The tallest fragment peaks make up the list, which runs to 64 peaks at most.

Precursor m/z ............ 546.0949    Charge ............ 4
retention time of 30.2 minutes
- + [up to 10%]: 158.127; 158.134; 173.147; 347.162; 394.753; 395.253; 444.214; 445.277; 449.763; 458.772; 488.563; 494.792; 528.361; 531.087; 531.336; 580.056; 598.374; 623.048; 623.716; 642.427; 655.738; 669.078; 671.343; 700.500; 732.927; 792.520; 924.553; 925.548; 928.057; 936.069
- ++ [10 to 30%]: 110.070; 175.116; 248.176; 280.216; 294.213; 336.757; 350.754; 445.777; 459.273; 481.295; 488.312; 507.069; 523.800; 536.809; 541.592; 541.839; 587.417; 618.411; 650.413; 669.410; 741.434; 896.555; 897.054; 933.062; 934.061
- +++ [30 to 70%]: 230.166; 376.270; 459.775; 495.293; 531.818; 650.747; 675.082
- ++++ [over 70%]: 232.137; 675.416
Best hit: (tmt)-K(tmt)LPEK(tmt)PK(tmt)PN(deam)GR 99%
Elemental formula: C88[13C]16H177N21[15N]4O24
Share of listed intensity explained: 34%
Backbone bonds with an ion: 7 of 10
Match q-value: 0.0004
Protein: Protein LYRIC (Mtdh, Q80WJ7)
Location: 120-130
Taxon: Mus musculus
Ion assignments: 232.14 (y2), 230.17 (cleaved tag), 650.75 (b9³⁺), 541.84 (precursor-NH3⁴⁺), 741.43 (y9²⁺), 541.59 (precursor-H2O⁴⁺), 175.12 (y1), 294.21 (b1²⁺), 587.42 (b1), 350.75 (b2²⁺), 700.50 (b2), 642.43 (b5²⁺), 347.16 (y3), 444.21 (y4), 449.76 (y6²⁺), 580.06 (b7³⁺), 732.93 (y9-NH3²⁺)

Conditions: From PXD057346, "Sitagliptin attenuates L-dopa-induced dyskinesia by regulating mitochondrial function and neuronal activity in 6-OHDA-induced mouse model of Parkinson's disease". This sample is of Mus musculus origin. Experimental condition: run type: fraction series; material: striatum; mixed conditions: vehicle + L-dopa and sitagliptin + L-dopa; fraction: fraction 01. Digest: trypsin. Mass spectrometer: Orbitrap Exploris 240. Fragmentation method: HCD.